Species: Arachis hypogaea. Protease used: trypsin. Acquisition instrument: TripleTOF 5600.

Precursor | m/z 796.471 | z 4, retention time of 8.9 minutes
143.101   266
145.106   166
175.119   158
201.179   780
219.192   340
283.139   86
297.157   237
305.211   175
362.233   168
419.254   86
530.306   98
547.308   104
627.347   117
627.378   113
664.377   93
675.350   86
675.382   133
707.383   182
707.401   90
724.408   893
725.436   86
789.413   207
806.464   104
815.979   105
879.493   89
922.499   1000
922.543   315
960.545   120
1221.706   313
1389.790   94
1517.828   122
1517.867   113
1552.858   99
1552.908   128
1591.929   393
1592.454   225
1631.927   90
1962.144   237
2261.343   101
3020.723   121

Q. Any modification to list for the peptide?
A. Yes, list an iTRAQ 8-plex tag on the N-terminus, an iTRAQ 8-plex tag on K6 and an iTRAQ 8-plex tag on K13.

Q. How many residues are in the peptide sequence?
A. The peptide is 22 residues long.

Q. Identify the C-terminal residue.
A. Arginine (R).

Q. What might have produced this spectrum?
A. [iTRAQ8plex]-GGQQNK[iTRAQ8plex]PAQLPTK[iTRAQ8plex]PTPPGQAVR
Match probability: 99%

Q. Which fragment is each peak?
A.
* 175.119 = y1
* 283.139 = internal PGQ
* 297.157 = internal PAQ
* 305.211 = whole tag
* 362.233 = b1
* 419.254 = b2
* 530.306 = y5
* 547.308 = b3
* 627.347 = y6
* 675.382 = b4
* 707.383 = y7-NH3
* 724.408 = y7
* 789.413 = b5
* 815.979 = b10++
* 922.499 = y9
* 1221.706 = b6
* 1389.790 = b8
* 1517.867 = b9
* 1552.908 = y12
* 1591.929 = precursor++
* 1962.144 = y16
* 2261.343 = b13

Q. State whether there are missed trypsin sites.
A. No, none.